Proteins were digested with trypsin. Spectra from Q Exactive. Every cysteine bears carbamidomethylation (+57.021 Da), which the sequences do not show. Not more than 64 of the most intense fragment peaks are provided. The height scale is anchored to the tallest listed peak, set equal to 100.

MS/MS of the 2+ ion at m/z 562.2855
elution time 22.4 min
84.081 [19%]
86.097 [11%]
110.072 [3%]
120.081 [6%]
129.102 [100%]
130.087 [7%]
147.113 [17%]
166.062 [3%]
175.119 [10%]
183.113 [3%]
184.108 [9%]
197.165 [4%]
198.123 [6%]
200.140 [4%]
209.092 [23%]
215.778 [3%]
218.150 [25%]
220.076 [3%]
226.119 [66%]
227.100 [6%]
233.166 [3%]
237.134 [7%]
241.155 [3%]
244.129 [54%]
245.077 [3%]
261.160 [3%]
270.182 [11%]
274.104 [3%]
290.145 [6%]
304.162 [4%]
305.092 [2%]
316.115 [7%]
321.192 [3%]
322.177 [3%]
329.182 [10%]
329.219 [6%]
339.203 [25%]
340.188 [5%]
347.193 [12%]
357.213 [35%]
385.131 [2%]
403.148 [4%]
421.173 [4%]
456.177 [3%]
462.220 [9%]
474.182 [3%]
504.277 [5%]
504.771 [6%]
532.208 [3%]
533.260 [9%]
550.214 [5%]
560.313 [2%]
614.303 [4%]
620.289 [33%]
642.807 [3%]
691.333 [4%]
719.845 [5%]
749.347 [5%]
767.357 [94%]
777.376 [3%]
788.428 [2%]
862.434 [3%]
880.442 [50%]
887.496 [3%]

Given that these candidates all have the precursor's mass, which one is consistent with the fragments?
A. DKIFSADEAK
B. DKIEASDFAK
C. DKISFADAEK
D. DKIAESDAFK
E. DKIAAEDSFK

The answer is A, DKIFSADEAK. Matched fragment ions of the b and y series: 13 for A, 7 for B, 10 for C, 6 for D and 6 for E.

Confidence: near certain, 99%
Explained peaks:
y1-18	129.102
y7	767.357
b2-18	226.119
b2	244.129
y8	880.442
b3	357.213
y6	620.289
y2	218.150
b3-18	339.203
immonium K-17	84.081
y1	147.113
y3	347.193
immonium L/I	86.097
y3-18	329.182
y5	533.260
y4	462.220
y1-17	130.087
int(ADE)	316.115
b2-17	227.100
immonium F	120.081
a3	329.219
y9^2+	504.771
y7-18	749.347
b3-17	340.188
b4	504.277
y2-18	200.140
int(FSAD)	421.173
int(SADE)	403.148
int(DE)	245.077
int(IF)	261.160
int(SAD)	274.104
y8-18	862.434
int(IF-28)	233.166
b7	777.376